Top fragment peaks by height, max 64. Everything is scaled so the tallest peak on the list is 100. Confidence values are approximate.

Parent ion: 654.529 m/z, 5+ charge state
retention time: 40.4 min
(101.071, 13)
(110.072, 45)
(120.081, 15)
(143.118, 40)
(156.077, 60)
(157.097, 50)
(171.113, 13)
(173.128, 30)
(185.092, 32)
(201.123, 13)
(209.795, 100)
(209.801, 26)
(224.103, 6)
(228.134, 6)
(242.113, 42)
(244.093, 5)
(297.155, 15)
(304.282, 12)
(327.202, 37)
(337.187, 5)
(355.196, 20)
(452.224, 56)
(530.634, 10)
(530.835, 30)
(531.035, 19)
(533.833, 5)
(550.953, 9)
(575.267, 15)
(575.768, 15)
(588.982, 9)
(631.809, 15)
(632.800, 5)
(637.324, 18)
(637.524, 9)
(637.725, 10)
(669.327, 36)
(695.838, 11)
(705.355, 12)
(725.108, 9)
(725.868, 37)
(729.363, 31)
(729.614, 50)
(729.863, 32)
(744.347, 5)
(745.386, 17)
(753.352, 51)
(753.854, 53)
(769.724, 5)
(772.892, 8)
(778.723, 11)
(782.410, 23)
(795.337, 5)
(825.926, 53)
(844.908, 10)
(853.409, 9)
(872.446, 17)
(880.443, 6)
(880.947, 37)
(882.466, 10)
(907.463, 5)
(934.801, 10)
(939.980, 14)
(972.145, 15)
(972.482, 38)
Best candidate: SPGLGGGEGGSHGVIQDLSILHQHVQQQPAQH
ID confidence: probable, 90%
Modified residues: none
Cleavages seen: 14 of 31
Order not shown by the fragments: S1-P2, G5-V14, H22-H24, V25-Q28, P29-Q31
Ion assignments:
y(1) 156.08
y(4) 452.22
b(17)++ iso1 753.85
y(14)++ 825.93
b(17)++ 753.35
a(2) 157.10
imm H 110.07
b(3) 242.11
internal-GL-CO 143.12
y(12)++ 725.87
a(4) 327.20
y(11)++ 669.33
b(2) 185.09
internal-LS-CO 173.13
y(13)++ 782.41
b(4) 355.20
b(14)++ iso1 575.77
internal-QPA 297.16
b(14)++ 575.27
b(15)++ 631.81
y(16)++ 939.98
imm Q 101.07
internal-GL 171.11
internal-LS 201.12
b(16)++ 695.84
b(24)+++ 778.72
y(15)++ 882.47
y(14)+++ 550.95
b(19)++ 853.41
internal-VQ 228.13
b(3)-H2O 224.10
b(17)-H2O++ 744.35
internal-QD 244.09
b(4)-H2O 337.19

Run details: This sample is of Homo sapiens origin. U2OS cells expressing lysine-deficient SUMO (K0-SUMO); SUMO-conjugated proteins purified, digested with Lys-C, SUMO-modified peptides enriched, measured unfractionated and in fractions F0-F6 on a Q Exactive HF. Experimental condition: strain: U2OS; material: cells; extract: SUMO-modified peptides enriched; method: Q Exactive HF, fractionated; fraction: fraction 5. Ions fragmented via HCD.